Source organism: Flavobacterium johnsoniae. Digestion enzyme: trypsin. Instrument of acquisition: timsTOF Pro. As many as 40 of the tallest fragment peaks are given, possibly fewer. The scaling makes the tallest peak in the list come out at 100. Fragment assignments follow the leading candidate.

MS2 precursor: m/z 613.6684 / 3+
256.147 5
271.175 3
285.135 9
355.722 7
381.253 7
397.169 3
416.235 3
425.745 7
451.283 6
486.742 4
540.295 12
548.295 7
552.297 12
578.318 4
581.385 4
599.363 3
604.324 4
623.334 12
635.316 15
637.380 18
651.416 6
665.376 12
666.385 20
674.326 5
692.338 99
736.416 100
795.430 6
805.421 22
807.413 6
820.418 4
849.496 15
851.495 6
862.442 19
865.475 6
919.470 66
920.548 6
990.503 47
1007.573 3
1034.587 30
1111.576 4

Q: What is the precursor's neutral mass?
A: Neutral mass: 1837.983 Da; formula: (m/z − 1.00728) × 3.

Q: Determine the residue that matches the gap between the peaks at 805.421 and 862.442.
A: Between the peaks lies a gap of 57.021, matching glycine (G), for which the residue mass is 57.021.

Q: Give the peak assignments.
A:
mz,ion
736.416,b(7)
692.338,y(6)
919.470,y(9)
990.503,y(10)
1034.587,b(11)
805.421,y(7)
862.442,y(8)
637.380,a(6)
635.316,y(5)
849.496,b(8)
665.376,b(6)
552.297,b(5)
285.135,b(2)
381.253,internal-APVI
920.548,b(9)
674.326,y(6)-H2O
486.742,y(10)-H2O^2

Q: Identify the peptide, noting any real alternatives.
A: FHAPVIAIAGGLGSFEPR [99%]

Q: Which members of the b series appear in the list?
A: b2, b5, b6, b7, b8, b9 and b11.

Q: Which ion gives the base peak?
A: The peak at m/z 736.416 is the ion b(7), which here means the first 7 residues (FHAPVIA), charge 1+.